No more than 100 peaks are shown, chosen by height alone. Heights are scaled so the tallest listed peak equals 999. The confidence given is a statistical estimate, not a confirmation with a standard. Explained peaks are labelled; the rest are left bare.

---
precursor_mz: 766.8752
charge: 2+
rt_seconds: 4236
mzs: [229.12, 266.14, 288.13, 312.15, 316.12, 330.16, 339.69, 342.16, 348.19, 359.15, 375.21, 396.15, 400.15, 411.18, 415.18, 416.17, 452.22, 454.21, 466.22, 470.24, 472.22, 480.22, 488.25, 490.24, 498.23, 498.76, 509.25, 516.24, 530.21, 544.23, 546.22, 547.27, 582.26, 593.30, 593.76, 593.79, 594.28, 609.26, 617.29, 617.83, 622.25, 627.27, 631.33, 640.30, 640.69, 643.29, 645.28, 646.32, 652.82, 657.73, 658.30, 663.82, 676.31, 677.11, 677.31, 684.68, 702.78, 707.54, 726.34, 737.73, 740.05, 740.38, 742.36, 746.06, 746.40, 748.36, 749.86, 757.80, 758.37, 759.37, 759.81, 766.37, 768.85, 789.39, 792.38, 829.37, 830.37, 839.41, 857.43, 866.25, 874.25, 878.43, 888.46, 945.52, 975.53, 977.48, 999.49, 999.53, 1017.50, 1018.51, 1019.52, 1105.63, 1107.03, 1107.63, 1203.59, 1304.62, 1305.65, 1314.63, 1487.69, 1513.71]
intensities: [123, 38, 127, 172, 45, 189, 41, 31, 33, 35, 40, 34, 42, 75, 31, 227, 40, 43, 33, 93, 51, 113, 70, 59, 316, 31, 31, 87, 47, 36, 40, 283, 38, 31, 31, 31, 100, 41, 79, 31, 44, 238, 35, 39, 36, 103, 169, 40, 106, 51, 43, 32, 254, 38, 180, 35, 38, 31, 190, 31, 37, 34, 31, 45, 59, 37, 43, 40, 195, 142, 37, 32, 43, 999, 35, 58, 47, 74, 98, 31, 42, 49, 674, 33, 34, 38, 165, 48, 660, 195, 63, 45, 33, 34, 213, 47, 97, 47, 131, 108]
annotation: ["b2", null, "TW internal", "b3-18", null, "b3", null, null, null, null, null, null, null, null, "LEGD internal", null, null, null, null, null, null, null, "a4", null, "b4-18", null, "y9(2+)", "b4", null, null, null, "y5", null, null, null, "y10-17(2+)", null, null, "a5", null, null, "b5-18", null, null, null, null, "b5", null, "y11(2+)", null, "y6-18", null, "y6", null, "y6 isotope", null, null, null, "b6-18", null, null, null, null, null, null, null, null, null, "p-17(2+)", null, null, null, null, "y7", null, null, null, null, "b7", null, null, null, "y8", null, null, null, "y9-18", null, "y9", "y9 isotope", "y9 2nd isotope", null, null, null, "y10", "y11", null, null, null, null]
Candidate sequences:
* EVTWEVLEGDVEK (confidence 0.99)
PTMs: none
Elemental formula: C68H105N15O25
Matched intensity: 62%
Cleavages seen: 7 of 12
Protein match: Lupus La protein homolog (SSB, P10881)
Neutral mass: 1531.736 Da
Order not fixed by the main ion series: E1-V2, G9-K13

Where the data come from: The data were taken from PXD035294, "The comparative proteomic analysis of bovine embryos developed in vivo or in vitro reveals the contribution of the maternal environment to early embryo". The biological material was derived from Bos taurus. Peptides were generated by digestion with trypsin. Mass spectrometer: timsTOF.